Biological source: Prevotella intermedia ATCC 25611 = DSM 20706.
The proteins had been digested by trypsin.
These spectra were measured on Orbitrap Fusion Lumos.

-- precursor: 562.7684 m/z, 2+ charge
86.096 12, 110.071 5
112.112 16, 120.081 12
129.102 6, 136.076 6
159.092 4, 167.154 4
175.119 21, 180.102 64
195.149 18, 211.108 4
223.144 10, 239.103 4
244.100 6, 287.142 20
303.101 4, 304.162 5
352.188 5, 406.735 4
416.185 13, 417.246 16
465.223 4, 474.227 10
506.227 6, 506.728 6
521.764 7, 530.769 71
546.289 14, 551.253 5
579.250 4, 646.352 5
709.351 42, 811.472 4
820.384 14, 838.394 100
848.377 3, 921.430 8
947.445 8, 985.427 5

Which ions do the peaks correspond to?
175.119 [y1]; 304.162 [y2]; 417.246 [y3]; 546.289 [y4]; 709.351 [y5]; 838.394 [y6]; 985.427 [y7]; 287.142 [b2]; 416.185 [b3]; 579.250 [b4]; 820.384 [y6-18]; 921.430 [y7-64]; 223.144 [b2-64]; 352.188 [b3-64]; 112.112 [a1]; 551.253 [a4]; 530.769 [parent-64^2]; 86.096 [imm(L/I)]; 136.076 [imm(Y)]

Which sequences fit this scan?
[Delta:H(2)C(2)]-IM[Oxidation]EYELER
Confidence: 0.90

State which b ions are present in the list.
b2, b3 and b4.

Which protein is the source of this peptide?
BACON domain-containing protein (CTM50_06550, A0A2D3NCP6), residues 219 to 226 (not unique: other genes encoding it, 7).